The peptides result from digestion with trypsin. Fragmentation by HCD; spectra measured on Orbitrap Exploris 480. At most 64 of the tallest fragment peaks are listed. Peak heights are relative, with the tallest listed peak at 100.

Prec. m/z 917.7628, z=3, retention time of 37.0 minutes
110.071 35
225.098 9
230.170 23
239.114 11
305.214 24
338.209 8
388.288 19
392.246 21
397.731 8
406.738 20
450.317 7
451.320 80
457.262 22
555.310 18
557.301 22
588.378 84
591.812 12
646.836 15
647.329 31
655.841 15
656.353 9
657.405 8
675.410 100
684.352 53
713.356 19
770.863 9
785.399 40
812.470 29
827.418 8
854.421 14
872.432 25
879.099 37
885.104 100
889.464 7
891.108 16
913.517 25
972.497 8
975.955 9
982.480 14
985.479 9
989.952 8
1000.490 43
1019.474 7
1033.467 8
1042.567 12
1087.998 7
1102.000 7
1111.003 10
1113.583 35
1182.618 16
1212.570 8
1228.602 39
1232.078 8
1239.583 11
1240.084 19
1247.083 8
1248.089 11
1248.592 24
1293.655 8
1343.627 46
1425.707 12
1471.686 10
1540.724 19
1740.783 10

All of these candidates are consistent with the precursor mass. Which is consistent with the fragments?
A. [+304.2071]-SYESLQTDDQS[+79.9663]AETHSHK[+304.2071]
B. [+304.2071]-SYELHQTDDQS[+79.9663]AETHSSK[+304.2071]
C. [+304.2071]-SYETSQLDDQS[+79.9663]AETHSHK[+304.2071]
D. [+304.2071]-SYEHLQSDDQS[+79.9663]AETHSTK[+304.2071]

Candidate C.

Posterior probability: 0.99
Peak labels: 451.320 -> y1+, 588.378 -> y2+, 675.410 -> y3+, 338.209 -> y3++, 812.470 -> y4+, 406.738 -> y4++, 913.517 -> y5+, 457.262 -> y5++, 1042.567 -> y6+, 557.301 -> y7++, 392.246 -> b1+, 555.310 -> b2+, 684.352 -> b3+, 785.399 -> b4+, 872.432 -> b5+, 1000.490 -> b6+, 1113.583 -> b7+, 1228.602 -> b8+, 1343.627 -> b9+, 1471.686 -> b10+, 657.405 -> y3-H2O+, 397.731 -> y4-H2O++, 1182.618 -> y8-H3PO4+, 591.812 -> y8-H3PO4++, 655.841 -> y9-H3PO4++, 1425.707 -> y10-H3PO4+, 713.356 -> y10-H3PO4++, 770.863 -> y11-H3PO4++, 827.418 -> y12-H3PO4++, 985.479 -> y15-H3PO4++, 854.421 -> b5-H2O+, 982.480 -> b6-H2O+, 1740.783 -> b13-H3PO4+, 989.952 -> b15-H3PO4++, 1033.467 -> b16-H3PO4++, 1102.000 -> b17-H3PO4++, 656.353 -> a3+, 972.497 -> a6+, 885.104 -> precursor-H3PO4+++, 225.098 -> HS internal, 239.114 -> TH internal, 110.071 -> imm(H), 305.214 -> cleaved tag